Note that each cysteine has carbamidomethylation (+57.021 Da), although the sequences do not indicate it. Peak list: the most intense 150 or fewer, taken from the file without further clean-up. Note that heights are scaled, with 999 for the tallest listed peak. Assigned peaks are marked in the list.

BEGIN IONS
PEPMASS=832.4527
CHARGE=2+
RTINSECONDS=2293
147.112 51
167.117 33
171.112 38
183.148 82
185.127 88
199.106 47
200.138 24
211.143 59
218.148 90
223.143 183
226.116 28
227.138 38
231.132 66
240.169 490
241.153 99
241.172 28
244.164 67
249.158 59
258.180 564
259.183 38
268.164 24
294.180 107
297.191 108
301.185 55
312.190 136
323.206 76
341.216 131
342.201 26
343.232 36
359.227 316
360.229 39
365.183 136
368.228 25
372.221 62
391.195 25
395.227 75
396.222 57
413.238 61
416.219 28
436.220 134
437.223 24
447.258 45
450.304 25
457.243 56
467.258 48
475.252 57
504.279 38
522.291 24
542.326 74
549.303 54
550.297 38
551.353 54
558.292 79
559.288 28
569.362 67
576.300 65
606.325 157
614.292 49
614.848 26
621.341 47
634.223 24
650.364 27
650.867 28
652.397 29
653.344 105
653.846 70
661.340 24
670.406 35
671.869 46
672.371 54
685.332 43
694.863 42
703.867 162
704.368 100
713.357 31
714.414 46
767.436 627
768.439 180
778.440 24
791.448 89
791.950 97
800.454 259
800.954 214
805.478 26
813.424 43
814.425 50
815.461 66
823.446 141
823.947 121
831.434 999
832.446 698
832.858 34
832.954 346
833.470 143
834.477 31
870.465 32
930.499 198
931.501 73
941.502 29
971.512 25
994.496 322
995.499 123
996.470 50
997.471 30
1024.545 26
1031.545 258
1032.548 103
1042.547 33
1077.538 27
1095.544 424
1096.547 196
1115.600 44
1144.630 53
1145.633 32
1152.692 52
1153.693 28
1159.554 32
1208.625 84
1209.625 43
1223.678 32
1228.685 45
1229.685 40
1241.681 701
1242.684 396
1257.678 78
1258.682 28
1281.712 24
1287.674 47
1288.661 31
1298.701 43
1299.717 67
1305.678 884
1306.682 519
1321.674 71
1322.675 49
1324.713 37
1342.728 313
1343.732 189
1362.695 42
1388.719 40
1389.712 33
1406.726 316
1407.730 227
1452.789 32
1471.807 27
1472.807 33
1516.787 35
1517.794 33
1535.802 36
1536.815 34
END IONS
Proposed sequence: unassigned
Measured neutral mass: 1662.891 Da

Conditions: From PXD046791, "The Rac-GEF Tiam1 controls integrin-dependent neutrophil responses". The sample material stems from Mus musculus. Sample conditions: material: neutrophils; treatment: fMLP; bait GST-Rac1-G15A; extract: GST-Rac1-G15A pull-down, high-pH reversed-phase fractions. The digesting enzyme was trypsin. How were the spectra acquired? On Orbitrap Fusion Lumos, using HCD.